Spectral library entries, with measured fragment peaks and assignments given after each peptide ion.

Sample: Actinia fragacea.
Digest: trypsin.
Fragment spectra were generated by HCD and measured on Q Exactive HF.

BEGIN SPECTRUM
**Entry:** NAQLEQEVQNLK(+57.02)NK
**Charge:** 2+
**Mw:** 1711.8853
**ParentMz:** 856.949
        mz        int assignment
================================
   101.071        658 immonium Q
   110.072        161
   120.081        118
   129.103        187     y1-H2O
   136.076        119
   147.113        170         y1
   158.093        188         a2
   185.092         96
   186.088        214         b2
   186.124         98
   200.104        118 AQ internal
   214.156        126 QL-CO internal
   242.150        190 QL internal
   261.156        278         y2
   297.120        183     b3-NH3
   314.146        999         b3
   357.177        330 QEV internal
   427.230        242         b4
   446.272        368         y3
   470.261        347
   501.340         90
   539.247         95     b5-NH3
   539.330        196
   556.274        133         b5
   559.356        204         y4
   673.399        261         y5
   755.404        114  y12-H2O^2
   755.900        167  y12-NH3^2
   784.433        178     y6-NH3
   801.459        296         y6
   813.371         94         b7
   900.526        325         y7
   977.411        295
  1029.567        306         y8
  1140.604        201     y9-NH3
  1157.627        359         y9
  1268.661        132    y10-H2O
  1269.646        139    y10-NH3
  1286.669        604        y10
  1399.753        401        y11
END SPECTRUM
Assignment confidence: fairly high, 90%

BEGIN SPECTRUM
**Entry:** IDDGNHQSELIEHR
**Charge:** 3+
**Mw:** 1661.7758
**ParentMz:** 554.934
        mz        int assignment
================================
   102.055         93 immonium E
   110.072        520 immonium H
   129.103        351
   136.076        221
   143.118        161
   147.113        120
   171.113        186
   175.119        500         y1
   183.113        166
   201.124        283         a2
   229.119        175         b2
   242.150        104
   266.125        100 HQ internal
   312.178        670         y2
   369.188        999
   424.159         92 DGNH internal
   441.220        400         y3
   491.220         92
   511.190        142
   539.184        147
   574.794        246       y9^2
   633.295        144
   651.814        107  y11-NH3^2
   660.327        170      y11^2
   667.244        138
   667.389        270         y5
   709.325        139  y12-NH3^2
   717.838        196      y12^2
   758.329         90
   766.842        291  y13-NH3^2
   768.381        109
   775.352        501      y13^2
   796.431        148         y6
   819.374        105
   866.446         98
   883.317         90
   883.462        626         y7
   994.500        130     y8-NH3
   996.399        155         b9
  1011.521        355         y8
END SPECTRUM
Assignment confidence: high, 99%

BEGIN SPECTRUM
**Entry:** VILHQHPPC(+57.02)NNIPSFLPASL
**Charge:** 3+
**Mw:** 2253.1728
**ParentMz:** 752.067
        mz        int assignment
================================
   120.081        296 immonium F
   132.102        121         y1
   141.102        306 PA-CO internal
   159.077         70 AS internal
   167.082         87 PS-H2O internal
   169.097        588 PA internal
   185.093         91 PS internal
   185.165         78         a2
   201.124        131     y2-H2O
   213.160         94         b2
   219.134        409         y2
   238.119        110 PAS-H2O internal
   256.129        371 PAS internal
   314.150        191 PSF-H2O internal
   332.161        234 PSF internal
   369.214        213     y4-H2O
   387.224        808         y4
   417.250        125
   445.245         99 IPSF internal
   583.230         76 PPC(+57.02)NN internal
   591.363         67         b5
   641.827         83
   655.825        824      b11^2
   668.318         94
   696.313        156 PPC(+57.02)NNI internal
   698.369        395
   700.426         76         a6
   712.366        999      b12^2
   728.421        282         b6
   760.892         69      b13^2
   795.404        272  b14-H2O^2
   804.408        136      b14^2
   854.940         73
   863.946        109
   868.938        233  b15-H2O^2
   877.943        218      b15^2
   934.485        151      b16^2
  1310.640         93        b11
  1395.731         96        a12
  1423.725        384        b12
END SPECTRUM
Assignment confidence: high, 99%